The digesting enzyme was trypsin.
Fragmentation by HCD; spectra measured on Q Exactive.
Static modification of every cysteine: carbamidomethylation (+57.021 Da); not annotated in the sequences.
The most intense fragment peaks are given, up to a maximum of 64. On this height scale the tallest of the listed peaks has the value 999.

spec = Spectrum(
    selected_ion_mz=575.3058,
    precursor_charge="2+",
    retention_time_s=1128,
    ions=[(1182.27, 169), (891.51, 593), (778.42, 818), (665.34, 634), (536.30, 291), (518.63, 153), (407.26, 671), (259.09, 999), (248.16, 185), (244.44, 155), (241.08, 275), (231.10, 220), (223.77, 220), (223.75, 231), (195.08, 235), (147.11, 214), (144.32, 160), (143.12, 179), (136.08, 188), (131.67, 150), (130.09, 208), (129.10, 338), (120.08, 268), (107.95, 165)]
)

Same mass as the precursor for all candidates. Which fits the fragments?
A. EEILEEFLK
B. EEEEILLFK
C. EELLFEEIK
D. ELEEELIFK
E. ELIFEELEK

Option A. b and y ion matches: 7 for A, 4 for B, 5 for C, 3 for D and 1 for E.

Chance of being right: 0.99
Fragment annotation:
b2	259.09
y6	778.42
y3	407.26
y5	665.34
y7	891.51
y1-H2O	129.10
y4	536.30
b2-H2O	241.08
immonium F	120.08
a2	231.10
y1	147.11
y1-NH3	130.09